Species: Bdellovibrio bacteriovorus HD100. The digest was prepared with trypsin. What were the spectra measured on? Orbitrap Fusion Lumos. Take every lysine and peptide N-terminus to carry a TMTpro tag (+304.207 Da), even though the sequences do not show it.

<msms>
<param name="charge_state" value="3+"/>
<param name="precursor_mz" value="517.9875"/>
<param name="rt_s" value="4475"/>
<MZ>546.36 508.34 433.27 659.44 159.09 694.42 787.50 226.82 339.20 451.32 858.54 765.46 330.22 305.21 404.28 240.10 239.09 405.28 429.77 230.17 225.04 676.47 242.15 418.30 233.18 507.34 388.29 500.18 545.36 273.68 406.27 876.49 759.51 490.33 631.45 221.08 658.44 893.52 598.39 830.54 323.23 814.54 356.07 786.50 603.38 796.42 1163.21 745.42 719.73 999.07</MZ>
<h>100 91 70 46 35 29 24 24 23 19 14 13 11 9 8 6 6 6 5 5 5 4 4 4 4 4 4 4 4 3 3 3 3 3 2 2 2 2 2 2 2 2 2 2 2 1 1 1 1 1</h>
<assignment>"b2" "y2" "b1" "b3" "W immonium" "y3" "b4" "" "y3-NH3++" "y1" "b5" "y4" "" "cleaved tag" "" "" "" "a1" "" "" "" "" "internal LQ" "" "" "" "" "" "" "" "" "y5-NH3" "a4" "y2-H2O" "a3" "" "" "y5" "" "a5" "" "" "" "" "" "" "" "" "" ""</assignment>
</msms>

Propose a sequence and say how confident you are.
QILQAWGK - secure

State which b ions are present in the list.
b1, b2, b3, b4 and b5.

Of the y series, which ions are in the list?
y1, y2, y3, y4 and y5.